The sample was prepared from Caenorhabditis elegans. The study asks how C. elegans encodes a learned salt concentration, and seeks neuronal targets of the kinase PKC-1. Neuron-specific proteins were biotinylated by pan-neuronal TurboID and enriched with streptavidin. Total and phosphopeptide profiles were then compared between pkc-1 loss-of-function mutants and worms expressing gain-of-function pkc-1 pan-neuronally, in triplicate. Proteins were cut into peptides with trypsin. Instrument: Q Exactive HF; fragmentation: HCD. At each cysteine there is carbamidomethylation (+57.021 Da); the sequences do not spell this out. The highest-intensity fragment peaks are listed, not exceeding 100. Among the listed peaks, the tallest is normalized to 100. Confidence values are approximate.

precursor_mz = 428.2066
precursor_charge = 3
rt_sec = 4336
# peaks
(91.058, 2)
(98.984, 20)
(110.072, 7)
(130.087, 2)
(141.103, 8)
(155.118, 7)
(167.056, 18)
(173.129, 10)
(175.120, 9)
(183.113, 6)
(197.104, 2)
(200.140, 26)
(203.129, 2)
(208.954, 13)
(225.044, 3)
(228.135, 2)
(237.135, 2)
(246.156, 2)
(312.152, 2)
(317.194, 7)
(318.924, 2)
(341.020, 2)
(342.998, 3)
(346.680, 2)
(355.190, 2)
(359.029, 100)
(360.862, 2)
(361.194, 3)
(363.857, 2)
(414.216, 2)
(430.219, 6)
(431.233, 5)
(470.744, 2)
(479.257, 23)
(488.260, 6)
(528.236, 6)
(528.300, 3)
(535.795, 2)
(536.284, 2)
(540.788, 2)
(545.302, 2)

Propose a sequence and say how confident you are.
NIGRFS(ph)PNAAR
P(correct): 99%
Runners-up: none in contention

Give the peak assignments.
y1: 175.12
a2: 200.14
b2: 228.14
y2: 246.16
y3: 317.19
y4-NH3: 414.22
y4: 431.23
y9-H3PO4++: 479.26
y10-H3PO4++: 535.80

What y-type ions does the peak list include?
y1, y2, y3 and y4.

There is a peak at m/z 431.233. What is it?
The m/z 431.233 peak is y4, meaning the last 4 residues (NAAR), charge 1+.

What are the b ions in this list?
b2.

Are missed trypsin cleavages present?
n = 1; after R4.